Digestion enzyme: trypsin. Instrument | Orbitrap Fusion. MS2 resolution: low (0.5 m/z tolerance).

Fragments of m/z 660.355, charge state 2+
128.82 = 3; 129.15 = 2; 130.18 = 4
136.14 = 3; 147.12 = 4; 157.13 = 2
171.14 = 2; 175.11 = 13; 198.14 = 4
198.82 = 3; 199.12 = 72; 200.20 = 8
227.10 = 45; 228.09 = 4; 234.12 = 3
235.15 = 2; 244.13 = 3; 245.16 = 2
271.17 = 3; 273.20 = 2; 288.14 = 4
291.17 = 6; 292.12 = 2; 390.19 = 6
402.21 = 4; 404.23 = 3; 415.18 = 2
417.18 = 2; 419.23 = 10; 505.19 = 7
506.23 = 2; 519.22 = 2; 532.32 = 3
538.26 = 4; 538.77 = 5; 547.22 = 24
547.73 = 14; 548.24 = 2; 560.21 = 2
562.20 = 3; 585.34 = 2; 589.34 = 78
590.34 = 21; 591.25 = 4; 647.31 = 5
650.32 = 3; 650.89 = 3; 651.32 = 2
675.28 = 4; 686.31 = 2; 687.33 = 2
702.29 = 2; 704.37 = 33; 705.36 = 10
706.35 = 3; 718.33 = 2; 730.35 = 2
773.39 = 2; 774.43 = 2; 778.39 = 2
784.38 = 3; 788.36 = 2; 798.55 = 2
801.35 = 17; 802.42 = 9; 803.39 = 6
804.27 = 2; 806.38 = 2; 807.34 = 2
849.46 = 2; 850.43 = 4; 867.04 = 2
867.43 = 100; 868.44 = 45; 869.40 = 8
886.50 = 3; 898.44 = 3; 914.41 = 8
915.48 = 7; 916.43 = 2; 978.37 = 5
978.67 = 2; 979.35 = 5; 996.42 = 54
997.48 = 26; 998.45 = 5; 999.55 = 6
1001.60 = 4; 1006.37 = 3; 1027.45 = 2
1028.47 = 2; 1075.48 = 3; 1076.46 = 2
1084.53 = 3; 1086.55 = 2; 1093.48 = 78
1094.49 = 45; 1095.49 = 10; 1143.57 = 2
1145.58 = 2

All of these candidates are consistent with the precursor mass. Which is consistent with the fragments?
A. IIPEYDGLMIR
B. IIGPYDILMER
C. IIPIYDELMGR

A
b and y ions matched: 13 for A, 7 for B and 6 for C.

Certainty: 99%
Fragment assignments: 136.14 Imm-Y, 175.11 y1, 199.12 a2, 227.10 b2, 271.17 y2-NH3, 288.14 y2, 402.21 y3-NH3, 419.23 y3, 532.32 y4, 547.22 y9²⁺, 589.34 y5, 590.34 y5 M+1, 686.31 y6-H2O, 704.37 y6, 705.36 y6 M+1, 788.36 b7, 849.46 y7-H2O, 850.43 y7-NH3, 867.43 y7, 868.44 y7 M+1, 978.37 y8-H2O, 996.42 y8, 997.48 y8 M+1, 1075.48 y9-H2O, 1093.48 y9, 1094.49 y9 M+1, 1145.58 b10